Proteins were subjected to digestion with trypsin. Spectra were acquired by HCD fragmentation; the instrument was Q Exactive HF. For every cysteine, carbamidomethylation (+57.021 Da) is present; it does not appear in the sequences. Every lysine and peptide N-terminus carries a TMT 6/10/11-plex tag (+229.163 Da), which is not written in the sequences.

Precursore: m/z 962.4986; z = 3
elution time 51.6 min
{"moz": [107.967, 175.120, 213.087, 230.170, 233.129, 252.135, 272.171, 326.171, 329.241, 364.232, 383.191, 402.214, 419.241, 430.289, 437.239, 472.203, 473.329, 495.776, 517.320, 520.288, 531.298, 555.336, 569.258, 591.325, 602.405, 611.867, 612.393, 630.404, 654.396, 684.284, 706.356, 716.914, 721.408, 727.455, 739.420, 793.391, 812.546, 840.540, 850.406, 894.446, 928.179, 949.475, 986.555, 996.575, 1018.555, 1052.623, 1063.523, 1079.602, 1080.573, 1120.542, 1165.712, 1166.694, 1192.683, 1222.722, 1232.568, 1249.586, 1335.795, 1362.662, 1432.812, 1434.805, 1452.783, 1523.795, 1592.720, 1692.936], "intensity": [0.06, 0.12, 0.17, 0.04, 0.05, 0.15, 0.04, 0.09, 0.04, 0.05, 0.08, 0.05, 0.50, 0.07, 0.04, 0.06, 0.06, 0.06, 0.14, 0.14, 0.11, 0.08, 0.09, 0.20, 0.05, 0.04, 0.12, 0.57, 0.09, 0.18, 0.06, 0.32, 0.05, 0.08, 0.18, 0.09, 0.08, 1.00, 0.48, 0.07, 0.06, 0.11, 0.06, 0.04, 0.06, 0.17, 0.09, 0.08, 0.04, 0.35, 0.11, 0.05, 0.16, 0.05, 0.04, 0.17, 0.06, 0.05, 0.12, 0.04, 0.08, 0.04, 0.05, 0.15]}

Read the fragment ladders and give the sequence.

Charge 3+ and m/z 962.4986 put the neutral mass of the precursor at 2884.474 Da.

The y ions, taken from the C-terminus, build up from water plus a proton (19.018):
y1 175.120: +156.102 = R
y3 419.241: +244.121 = a gap that may be F + P, or L/I + M (this step gives no order)
y4 520.288: +101.047 = T
y5 591.325: +71.037 = A
y6 706.356: +115.031 = D
y7 793.391: +87.035 = S
y8 850.406: +57.015 = G
y9 949.475: +99.069 = V
y10 1063.523: +114.048 = N
y11 1120.542: +57.019 = G
y12 1249.586: +129.044 = E
y13 1362.662: +113.076 = L/I
y15 1592.720: +230.058 = a gap consistent with D + D
Subtract the last y ion from the whole peptide (MH+): 1292.76 = residues not identified by this step

From the N-terminus, the b series, with one proton (1.007) as its origin:
b2 430.289: +429.282 = a gap that may be L/I + S, or T + V, after taking off the terminal +229.16 (this step gives no order)
b3 517.320: +87.031 = S
b4 630.404: +113.084 = L/I
b5 727.455: +97.051 = P
b6 840.540: +113.085 = L/I
b8 1052.623: +212.083 = a gap that may be D + P (this step gives no order)
b9 1165.712: +113.089 = L/I
b10 1222.722: +57.010 = G

Between the cleavages of b 1222.722 and y 1592.720, by the precursor mass: 71.05 = A

Result: [gap 429.282]SLPL[gap 212.083]LGA[gap 230.058]LEGNVGSDAT[gap 244.121]R, incomplete where a mass is shown. L = Leu or Ile.

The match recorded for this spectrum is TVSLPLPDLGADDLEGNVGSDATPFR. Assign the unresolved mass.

Gap 429.282 -> [TMT6plex]-TV (429.279)
Gap 212.083 -> PD (212.080)
Gap 230.058 -> DD (230.054)
Gap 244.121 -> PF (244.121)
Its calculated mass is 2884.466 Da, and the precursor gives 2884.474.

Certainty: 99%
Fragment matches:
175.120 y1
213.087 int. PD
230.170 whole tag
252.135 y4-17^2
326.171 int. LPD
383.191 int. PDLG
402.214 y3-17
419.241 y3
430.289 b2
517.320 b3
520.288 y4
569.258 int. PDLGAD
591.325 y5
602.405 a4
612.393 b4-18
630.404 b4
706.356 y6
727.455 b5
793.391 y7
812.546 a6
840.540 b6
850.406 y8
949.475 y9
1052.623 b8
1063.523 y10
1120.542 y11
1165.712 b9
1222.722 b10
1232.568 y12-17
1249.586 y12
1362.662 y13
1592.720 y15
Probably co-isolated: VPEPSPATALPYPPLEATGLPSVVPR [z=3] - y2 272.171, b3 555.336, y6 654.396, b5 739.420, b9 1079.602, b10 1192.683, y14 1432.812, y16 1692.936